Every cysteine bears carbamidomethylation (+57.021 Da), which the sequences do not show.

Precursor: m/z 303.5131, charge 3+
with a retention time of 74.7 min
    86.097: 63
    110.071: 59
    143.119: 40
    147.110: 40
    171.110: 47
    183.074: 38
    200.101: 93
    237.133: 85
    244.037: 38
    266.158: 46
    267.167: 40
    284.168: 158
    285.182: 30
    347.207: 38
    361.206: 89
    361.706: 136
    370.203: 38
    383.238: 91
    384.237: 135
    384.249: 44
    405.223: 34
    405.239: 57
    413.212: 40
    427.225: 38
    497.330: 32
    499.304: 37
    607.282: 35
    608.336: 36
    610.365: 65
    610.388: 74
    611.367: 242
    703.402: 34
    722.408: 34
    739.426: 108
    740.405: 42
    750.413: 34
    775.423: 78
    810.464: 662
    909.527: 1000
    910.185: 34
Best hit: VAQNIVHK
Estimated confidence: secure, 99%
Mods: none; Formula: C40H69N13O11; Monoisotopic mass: 907.5240 Da; Explained intensity: 19%; Bond coverage: 6 of 7; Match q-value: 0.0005
Identified fragments:
    86.097: 63 "Imm-L/I"
    110.071: 59 "Imm-H"
    143.119: 40 "a2"
    147.110: 40 "?"
    171.110: 47 "b2"
    183.074: 38 "?"
    200.101: 93 "?"
    237.133: 85 "?"
    244.037: 38 "?"
    266.158: 46 "y2-H2O"
    267.167: 40 "?"
    284.168: 158 "y2"
    285.182: 30 "?"
    347.207: 38 "?"
    361.206: 89 "y6-NH3++"
    361.706: 136 "?"
    370.203: 38 "?"
    383.238: 91 "y3"
    384.237: 135 "?"
    384.249: 44 "?"
    405.223: 34 "?"
    405.239: 57 "y7++"
    413.212: 40 "b4"
    427.225: 38 "?"
    497.330: 32 "?"
    499.304: 37 "?"
    607.282: 35 "?"
    608.336: 36 "b6-NH3"
    610.365: 65 "y5"
    610.388: 74 "?"
    611.367: 242 "?"
    703.402: 34 "?"
    722.408: 34 "?"
    739.426: 108 "?"
    740.405: 42 "?"
    750.413: 34 "?"
    775.423: 78 "?"
    810.464: 662 "?"
    909.527: 1000 "?"
    910.185: 34 "?"

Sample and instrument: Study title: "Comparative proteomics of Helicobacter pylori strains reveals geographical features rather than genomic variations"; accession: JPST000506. Recorded for this sample: organism: Helicobacter pylori. Digestion was done with trypsin.